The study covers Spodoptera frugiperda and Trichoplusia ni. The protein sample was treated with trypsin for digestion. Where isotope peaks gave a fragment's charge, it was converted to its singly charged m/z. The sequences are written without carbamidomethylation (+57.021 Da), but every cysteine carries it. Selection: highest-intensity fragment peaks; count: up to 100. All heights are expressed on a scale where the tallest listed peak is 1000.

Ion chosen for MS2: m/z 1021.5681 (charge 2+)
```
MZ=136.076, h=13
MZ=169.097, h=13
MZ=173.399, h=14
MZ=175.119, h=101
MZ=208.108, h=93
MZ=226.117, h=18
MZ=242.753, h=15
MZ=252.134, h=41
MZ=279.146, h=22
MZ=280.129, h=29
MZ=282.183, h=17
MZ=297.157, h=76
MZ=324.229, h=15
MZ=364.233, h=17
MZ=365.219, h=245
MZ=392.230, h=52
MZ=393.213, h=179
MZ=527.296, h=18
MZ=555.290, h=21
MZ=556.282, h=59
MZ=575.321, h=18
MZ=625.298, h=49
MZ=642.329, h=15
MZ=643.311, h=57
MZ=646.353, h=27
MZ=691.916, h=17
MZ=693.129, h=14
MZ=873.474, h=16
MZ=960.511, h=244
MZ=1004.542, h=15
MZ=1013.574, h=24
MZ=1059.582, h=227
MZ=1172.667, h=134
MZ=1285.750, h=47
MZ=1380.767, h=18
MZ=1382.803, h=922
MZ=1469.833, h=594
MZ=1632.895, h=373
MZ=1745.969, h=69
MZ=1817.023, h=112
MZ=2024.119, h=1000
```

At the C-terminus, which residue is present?
Arginine (R).

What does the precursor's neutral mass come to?
Neutral mass: 2041.122 Da; formula: (m/z − 1.00728) × 2.

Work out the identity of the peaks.
mz,ion
136.076,imm(Y)
169.097,internal-PA
175.119,y1
208.108,b2-18
226.117,b2
279.146,b3-18
280.129,b3-17
282.183,internal-PAL
297.157,b3
324.229,internal-PLL
392.230,b4-18
393.213,b4-17
555.290,b5-18
556.282,b5-17
575.321,y5
642.329,b6-18
643.311,b6-17
646.353,y6
873.474,y8
960.511,y9
1059.582,y10
1172.667,y11
1285.750,y12
1382.803,y13
1469.833,y14
1632.895,y15
1745.969,y16
1817.023,y17

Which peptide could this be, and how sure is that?
  QPALYSPLLVSNLATLADR (very high)

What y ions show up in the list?
y1, y5, y6, y8, y9, y10, y11, y12, y13, y14, y15, y16 and y17.

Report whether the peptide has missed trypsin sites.
No missed sites.

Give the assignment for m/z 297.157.
The signal at m/z 297.157 is annotated b3: the first 3 residues (QPA), charge 1+.

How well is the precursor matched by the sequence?
Using the theoretical m/z of 1021.5677, one obtains an error of +0.4 ppm.